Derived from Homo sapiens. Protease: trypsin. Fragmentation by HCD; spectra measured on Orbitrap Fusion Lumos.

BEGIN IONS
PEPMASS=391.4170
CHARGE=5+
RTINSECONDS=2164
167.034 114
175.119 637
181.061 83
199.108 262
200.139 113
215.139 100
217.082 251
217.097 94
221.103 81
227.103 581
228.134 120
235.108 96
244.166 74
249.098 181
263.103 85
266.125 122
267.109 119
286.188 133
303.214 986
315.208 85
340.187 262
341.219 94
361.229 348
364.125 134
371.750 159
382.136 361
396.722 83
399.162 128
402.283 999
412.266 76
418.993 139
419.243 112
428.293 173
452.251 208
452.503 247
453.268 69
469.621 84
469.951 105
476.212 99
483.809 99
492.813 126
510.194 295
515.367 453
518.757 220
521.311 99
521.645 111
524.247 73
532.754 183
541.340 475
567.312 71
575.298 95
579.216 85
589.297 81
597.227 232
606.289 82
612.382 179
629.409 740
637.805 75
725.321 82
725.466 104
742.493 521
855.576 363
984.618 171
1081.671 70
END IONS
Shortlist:
1. FDEHQSKPEILNLVKR, probability 0.99
PTMs: none
Protein match: Collagen alpha-3(VI) chain (COL6A3, P12111)
Protein positions: 890-905
Protein's organism: Homo sapiens
Annotation: [(175.12, "y_1"), (199.11, "internal-PE-CO"), (200.14, "internal-LN-CO"), (227.10, "internal-PE"), (228.13, "internal-LN"), (235.11, "a_2"), (249.10, "internal-EH-H2O"), (263.10, "b_2"), (266.13, "internal-HQ"), (267.11, "internal-EH"), (286.19, "y_2-NH3"), (303.21, "y_2"), (315.21, "y_5^2"), (340.19, "internal-PEI"), (341.22, "internal-ILN"), (361.23, "y_9^3"), (364.13, "internal-DEH-H2O"), (371.75, "y_6^2"), (382.14, "internal-DEH"), (402.28, "y_3"), (428.29, "y_7^2"), (453.27, "internal-PEIL"), (483.81, "y_8-H2O^2"), (492.81, "y_8^2"), (510.19, "internal-DEHQ"), (515.37, "y_4"), (521.31, "y_13^3"), (521.65, "y_13^3+i"), (541.34, "y_9^2"), (567.31, "internal-PEILN"), (606.29, "b_10^2"), (612.38, "y_5-NH3"), (629.41, "y_5"), (725.47, "y_6-NH3"), (742.49, "y_6"), (855.58, "y_7"), (984.62, "y_8"), (1081.67, "y_9")]